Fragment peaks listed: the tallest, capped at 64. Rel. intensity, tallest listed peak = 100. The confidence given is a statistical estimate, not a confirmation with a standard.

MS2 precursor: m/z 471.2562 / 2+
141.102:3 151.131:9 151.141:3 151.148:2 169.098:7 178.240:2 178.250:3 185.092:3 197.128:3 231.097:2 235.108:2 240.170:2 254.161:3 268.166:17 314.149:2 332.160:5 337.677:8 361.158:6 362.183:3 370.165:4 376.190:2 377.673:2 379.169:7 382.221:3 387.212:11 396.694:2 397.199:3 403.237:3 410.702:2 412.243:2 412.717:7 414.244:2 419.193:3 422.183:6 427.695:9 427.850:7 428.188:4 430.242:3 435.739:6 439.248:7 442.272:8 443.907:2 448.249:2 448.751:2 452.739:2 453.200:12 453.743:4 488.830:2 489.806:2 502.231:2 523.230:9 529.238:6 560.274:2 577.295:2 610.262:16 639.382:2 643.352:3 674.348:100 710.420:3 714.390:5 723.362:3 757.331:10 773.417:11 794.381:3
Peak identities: 577.30 (y5); 674.35 (y6); 337.68 (y6^2+); 773.42 (y7); 387.21 (y7^2+); 435.74 (y8^2+); 169.10 (b2); 268.17 (b3); 412.72 (b8^2+); 560.27 (y5-NH3); 141.10 (a2); 240.17 (a3); 185.09 (int. PS); 197.13 (int. PV)
What it could be: {"APVPSRSEV": "near certain, 99%"}
Mods: none | Formula: C40H68N12O14 | Monoisotopic mass: 940.4978 Da | Matched intensity: 46% | Backbone bonds with an ion: 5 of 8 | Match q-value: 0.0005 | Protein match: Enhancer of polycomb homolog 2 (EPC2, Q52LR7) | Position in protein: 646-654 | Organism: Homo sapiens

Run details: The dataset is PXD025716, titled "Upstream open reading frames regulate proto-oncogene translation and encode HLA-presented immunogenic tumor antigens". Sample source (organism): Homo sapiens. Experimental condition: material: CD34-enriched hematopoietic progenitor cells from mobilized blood; clinical group: benign (no hematological malignancy); extract: HLA class I peptides (W6/32 immunoaffinity); method: nano-LC-MS/MS, Orbitrap Fusion Lumos, CID, positive. Proteolytic digestion was not part of the sample preparation. The technique used to fragment the peptides was CID.